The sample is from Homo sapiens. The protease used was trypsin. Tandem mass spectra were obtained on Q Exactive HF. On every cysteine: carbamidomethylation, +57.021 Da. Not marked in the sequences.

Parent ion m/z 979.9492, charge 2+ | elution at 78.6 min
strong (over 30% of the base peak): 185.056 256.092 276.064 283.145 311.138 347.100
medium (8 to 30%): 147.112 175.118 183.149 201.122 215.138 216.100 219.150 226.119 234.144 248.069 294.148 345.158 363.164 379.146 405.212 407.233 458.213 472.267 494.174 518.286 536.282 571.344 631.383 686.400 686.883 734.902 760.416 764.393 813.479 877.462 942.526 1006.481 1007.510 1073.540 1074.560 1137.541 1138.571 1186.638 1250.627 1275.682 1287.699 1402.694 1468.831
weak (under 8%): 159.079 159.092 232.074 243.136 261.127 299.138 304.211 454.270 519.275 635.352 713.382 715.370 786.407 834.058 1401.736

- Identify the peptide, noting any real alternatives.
  DCAFNTLMELEVELM[Oxidation]K
Certainty: very strong

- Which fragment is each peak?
  147.11 y1
248.07 a2
276.06 b2
294.15 y2
345.16 internal-FNT-H2O
347.10 b3
363.16 internal-FNT
407.23 y3
494.17 b4
536.28 y4
571.34 y5-CH4SO
635.35 y5
764.39 y6
877.46 y7
1137.54 y9
1186.64 y10-CH4SO
1250.63 y10
1401.74 y12-CH4SO

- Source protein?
  Protein FAM209A (FAM209A, Q5JX71), residues 110 to 125.

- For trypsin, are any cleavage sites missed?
  The peptide contains none.

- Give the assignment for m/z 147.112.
  Peak m/z 147.112 -> y1: the last residue (K), charge 1+.